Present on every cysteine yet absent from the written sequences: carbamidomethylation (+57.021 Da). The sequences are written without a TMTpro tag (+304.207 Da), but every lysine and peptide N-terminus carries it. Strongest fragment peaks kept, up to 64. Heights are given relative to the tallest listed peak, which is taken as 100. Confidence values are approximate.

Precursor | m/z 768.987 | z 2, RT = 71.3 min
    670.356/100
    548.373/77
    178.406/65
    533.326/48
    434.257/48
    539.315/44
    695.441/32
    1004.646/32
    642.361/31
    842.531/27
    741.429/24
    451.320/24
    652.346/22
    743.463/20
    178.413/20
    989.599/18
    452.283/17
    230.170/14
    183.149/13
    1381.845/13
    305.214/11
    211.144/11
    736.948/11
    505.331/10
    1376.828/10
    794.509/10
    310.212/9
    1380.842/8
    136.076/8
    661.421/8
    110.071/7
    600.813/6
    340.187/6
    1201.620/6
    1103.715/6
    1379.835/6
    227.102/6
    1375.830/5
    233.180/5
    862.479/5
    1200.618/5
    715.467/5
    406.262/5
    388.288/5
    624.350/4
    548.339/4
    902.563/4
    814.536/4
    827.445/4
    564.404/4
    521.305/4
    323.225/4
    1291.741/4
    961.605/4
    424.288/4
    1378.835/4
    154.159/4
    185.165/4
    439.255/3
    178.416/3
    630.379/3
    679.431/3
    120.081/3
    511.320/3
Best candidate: EVPLVFPK 99%
PTMs: only the fixed ones; Formula: C62[13C]14H123N11[15N]4O17; Theoretical neutral mass: 1535.9572 Da; Share of listed intensity explained: 42%; Protein's organism: Homo sapiens; Observed mass: 1535.959 Da; Residues the ladder does not order: none
Fragment annotation: 120.08 [imm(F)], 305.21 [cleaved tag], 310.21 [internal-VPL], 406.26 [a1], 434.26 [b1], 451.32 [y1], 505.33 [a2], 533.33 [b2], 548.37 [y2], 630.38 [b3], 695.44 [y3], 715.47 [a4], 743.46 [b4], 794.51 [y4], 814.54 [a5], 842.53 [b5], 961.61 [a6], 989.60 [b6], 1004.65 [y6], 1103.72 [y7]

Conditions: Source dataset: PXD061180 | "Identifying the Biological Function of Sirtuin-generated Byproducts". In terms of species, the sample is from Homo sapiens. The sample: strain: HCT116; material: cell lysate; extract: soluble fraction after 48-58 °C heat gradient; multiplexed treatments: water control, O-acetyl-ADP-ribose, ADP-ribose, nicotinamide, NAD, AMP (1 mM each). enzyme=trypsin. Instrument: Orbitrap Fusion Lumos (fragmentation by HCD).